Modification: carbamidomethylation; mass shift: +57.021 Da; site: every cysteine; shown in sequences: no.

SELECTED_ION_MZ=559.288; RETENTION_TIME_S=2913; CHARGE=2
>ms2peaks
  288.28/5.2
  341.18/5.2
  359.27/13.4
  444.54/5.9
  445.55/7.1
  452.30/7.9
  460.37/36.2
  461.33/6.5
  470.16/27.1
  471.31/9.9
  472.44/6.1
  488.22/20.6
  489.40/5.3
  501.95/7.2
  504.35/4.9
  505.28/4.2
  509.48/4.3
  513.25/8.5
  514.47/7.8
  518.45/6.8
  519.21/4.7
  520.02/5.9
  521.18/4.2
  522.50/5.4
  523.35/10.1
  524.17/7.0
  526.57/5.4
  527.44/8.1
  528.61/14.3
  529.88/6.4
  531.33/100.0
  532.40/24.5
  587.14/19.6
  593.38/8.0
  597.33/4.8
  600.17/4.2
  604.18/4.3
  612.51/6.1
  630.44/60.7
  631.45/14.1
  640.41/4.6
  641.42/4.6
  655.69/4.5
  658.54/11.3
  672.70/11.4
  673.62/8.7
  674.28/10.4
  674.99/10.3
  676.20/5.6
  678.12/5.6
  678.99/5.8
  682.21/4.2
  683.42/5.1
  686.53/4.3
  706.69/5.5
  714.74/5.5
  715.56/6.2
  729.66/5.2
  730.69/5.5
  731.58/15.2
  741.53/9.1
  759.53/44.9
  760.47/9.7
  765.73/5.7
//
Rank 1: RMANNARER (40%)
Explained peaks:
mz,ion
460.37,y3+
531.33,y4+
759.53,y6+
288.28,b2+
359.27,b3+
658.54,b6+
741.53,y6-H2O+
341.18,b3-H2O+
640.41,b6-H2O+
461.33,y3+ 13C
532.40,y4+ 13C
760.47,y6+ 13C

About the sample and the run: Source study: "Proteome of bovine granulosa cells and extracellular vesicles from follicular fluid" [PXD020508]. The sample was obtained from Bos taurus. Recorded for this sample: material: follicular fluid extracellular vesicles; setting: small antral follicles 3-6 mm; extract: SDS-PAGE 10 bands, in-gel trypsin digest. The protein sample was treated with trypsin for digestion. Spectra were acquired on LTQ Orbitrap Velos. Low-resolution MS/MS; allow 0.5 m/z on fragment masses.